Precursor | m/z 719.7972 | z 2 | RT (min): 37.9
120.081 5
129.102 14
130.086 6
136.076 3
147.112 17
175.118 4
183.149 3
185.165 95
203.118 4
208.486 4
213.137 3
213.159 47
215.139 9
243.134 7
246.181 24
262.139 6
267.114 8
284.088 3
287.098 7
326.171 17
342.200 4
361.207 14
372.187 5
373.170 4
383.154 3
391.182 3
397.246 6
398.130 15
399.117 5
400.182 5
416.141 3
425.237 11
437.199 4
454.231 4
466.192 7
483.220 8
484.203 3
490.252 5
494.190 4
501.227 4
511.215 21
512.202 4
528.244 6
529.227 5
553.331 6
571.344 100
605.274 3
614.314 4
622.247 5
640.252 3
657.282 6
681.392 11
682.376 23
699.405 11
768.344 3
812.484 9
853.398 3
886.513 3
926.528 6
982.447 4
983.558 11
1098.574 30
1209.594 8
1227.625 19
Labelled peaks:
imm. F: 120.081
y1-H2O: 129.102
y1-NH3: 130.086
imm. Y: 136.076
y1: 147.112
y2: 262.139
a2: 267.114
y3-H2O: 373.170
y3: 391.182
y4: 490.252
y5: 605.274
y6: 768.344
Possible identities:
1) M(ox)FDNFYDVEDK (confidence 0.90)
Modified residues: oxidation on M1
Precursor mass error: +2.8 ppm
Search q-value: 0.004
Precursor neutral mass: 1437.580 Da
Specificity: one end was not made by the enzyme
Order taken from the database: M1-F5

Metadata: Proteolysis: trypsin. How were the spectra acquired? On Q Exactive, using HCD.